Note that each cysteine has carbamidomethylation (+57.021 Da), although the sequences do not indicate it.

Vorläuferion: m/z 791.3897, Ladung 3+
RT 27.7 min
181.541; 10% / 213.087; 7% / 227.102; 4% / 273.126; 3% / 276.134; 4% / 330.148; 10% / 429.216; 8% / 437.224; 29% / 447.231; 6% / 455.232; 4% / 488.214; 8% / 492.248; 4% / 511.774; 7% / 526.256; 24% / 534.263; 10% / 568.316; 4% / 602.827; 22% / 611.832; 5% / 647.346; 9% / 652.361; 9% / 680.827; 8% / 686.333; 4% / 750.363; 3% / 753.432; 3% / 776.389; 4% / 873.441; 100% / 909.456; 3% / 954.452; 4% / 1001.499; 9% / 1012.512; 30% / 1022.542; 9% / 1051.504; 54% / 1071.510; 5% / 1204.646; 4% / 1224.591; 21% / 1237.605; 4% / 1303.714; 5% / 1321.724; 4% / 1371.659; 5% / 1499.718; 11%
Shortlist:
1. (ac)-MVGVKPVGSDPDFQPELSGAGSR 99%
Mods: acetylation on the N-terminus | Formula: C102H162N28O35S | Precursor mass error: -0.2 ppm | Matched intensity: 63% | Bonds covered: 12 of 22 | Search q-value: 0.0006 | From protein: Thioredoxin-like protein 1 (TXNL1, O43396) | Observed mass: 2371.147 Da | Order taken from the database: M1-V2, K5-V7, G8-D10, P11-D12, G19-R23
Ion assignments:
* 447.23 = y5
* 534.26 = y6
* 647.35 = y7
* 776.39 = y8
* 873.44 = y9
* 437.22 = y9^2
* 1001.50 = y10
* 680.83 = y13^2
* 273.13 = b2
* 330.15 = b3
* 429.22 = b4
* 753.43 = b7
* 1012.51 = b10
* 1224.59 = b12
* 1371.66 = b13
* 686.33 = b13^2
* 1499.72 = b14
* 750.36 = b14^2
* 492.25 = y10-H2O^2
* 213.09 = internal-DP
* 227.10 = internal-PE
* 276.13 = internal-FQ
* 488.21 = internal-PDFQ

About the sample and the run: The material is from Homo sapiens. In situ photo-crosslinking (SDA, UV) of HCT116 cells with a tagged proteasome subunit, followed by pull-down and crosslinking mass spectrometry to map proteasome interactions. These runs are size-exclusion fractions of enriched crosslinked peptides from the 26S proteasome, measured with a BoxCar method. Sample details: treatment: in situ SDA crosslinking with UV; fraction: SEC fraction 6. For digestion, trypsin was used. Mass spectrometer used: Orbitrap Eclipse.